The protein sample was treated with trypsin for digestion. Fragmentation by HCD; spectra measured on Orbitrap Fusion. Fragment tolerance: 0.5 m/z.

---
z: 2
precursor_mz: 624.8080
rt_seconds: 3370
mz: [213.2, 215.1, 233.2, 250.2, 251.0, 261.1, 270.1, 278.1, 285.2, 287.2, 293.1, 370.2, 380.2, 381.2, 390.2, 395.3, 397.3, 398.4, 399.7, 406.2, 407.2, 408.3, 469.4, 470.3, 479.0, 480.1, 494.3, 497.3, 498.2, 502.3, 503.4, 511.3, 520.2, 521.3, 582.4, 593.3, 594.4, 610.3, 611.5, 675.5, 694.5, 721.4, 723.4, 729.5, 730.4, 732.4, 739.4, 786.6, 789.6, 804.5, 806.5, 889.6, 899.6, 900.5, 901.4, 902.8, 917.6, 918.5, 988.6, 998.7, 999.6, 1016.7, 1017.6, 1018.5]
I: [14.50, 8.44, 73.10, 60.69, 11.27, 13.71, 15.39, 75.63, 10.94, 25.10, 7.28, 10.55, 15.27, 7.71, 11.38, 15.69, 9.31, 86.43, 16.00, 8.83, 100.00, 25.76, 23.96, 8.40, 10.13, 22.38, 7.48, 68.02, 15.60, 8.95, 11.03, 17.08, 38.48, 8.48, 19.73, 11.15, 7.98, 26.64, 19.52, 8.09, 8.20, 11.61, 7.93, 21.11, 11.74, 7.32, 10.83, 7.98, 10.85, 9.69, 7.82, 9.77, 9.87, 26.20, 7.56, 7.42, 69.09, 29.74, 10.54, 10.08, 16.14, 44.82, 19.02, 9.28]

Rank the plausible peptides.
NYELPDGQVIT (99%)

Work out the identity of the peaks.
b3 407.2, b2 278.1, y2 233.2, b8 917.6, a2 250.2, b9 1016.7, b4 520.2, b8 iso1 918.5, b8-NH3 900.5, b3 iso1 408.3, y7 729.5, b9 iso1 1017.6, b2-NH3 261.1, y7 iso1 730.4, b3-NH3 390.2, b7 789.6, b8-H2O 899.6, b4-H2O 502.3, b4 iso1 521.3, y2-H2O 215.1, b8-NH3 iso1 901.4, b6 732.4

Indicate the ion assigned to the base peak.
What appears at m/z 407.2 is b3, namely the first 3 residues (NYE), charge 1+.

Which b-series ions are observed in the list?
b2, b3, b4, b6, b7, b8 and b9.